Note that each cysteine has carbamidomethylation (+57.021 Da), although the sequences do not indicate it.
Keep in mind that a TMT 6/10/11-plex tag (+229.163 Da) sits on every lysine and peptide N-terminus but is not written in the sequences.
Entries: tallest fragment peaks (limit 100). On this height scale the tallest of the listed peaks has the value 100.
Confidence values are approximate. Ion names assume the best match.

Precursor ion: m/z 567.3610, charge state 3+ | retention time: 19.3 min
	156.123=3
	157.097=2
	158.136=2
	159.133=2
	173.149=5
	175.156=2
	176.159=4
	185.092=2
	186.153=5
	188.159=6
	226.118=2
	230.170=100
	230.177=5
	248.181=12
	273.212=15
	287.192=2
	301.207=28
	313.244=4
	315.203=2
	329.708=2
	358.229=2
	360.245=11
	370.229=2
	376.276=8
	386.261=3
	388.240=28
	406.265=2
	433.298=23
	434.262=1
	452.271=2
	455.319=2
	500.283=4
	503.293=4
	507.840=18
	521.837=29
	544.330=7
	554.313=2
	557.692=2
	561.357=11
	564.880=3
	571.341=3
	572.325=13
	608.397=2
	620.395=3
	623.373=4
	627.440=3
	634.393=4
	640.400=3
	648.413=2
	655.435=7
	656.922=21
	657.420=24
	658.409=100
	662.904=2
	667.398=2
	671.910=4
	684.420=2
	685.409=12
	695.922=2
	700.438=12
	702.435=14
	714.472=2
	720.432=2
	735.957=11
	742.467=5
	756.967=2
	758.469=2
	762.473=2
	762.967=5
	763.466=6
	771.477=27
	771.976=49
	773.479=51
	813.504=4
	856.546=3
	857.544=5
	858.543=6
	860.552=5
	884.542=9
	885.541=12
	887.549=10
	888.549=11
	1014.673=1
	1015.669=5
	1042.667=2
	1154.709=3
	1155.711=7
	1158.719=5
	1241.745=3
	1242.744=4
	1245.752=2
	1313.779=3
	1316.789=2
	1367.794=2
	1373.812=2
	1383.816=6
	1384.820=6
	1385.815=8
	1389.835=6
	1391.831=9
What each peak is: 376.28 y1, 433.30 y2, 561.36 y3, 658.41 y4, 329.71 y4 2+, 1015.67 y5, 564.88 y6 2+, 608.40 y7 2+, 656.92 y8 2+, 700.44 y9 2+, 301.21 b1, 388.24 b2, 572.33 b4, 685.41 b5, 1042.67 b6, 521.84 b6 2+, 634.39 b8 2+, 662.90 b9 2+, 544.33 y3-NH3, 640.40 y4-H2O, 648.41 y8-NH3 2+, 370.23 b2-H2O, 554.31 b4-H2O, 667.40 b5-H2O, 273.21 a1, 360.25 a2, 1014.67 a6, 655.44 int PSLK, 230.17 whole tag, 657.42 y8 2+ 13C
Peptide: ASPSLKPQGK (99%)
Modifications: only the fixed ones
Mass error: +0.6 ppm
Matched intensity: 53%
Bond coverage: 9 of 9
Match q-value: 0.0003
Protein's organism: Rattus norvegicus
Measured neutral mass: 1699.061 Da
Stretches of unproven order: none

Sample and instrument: The biological material was derived from Rattus norvegicus. Sample details: material: whole brain. Proteins were cut into peptides with trypsin. Peptides were fragmented with HCD and the spectra were recorded on Orbitrap Fusion.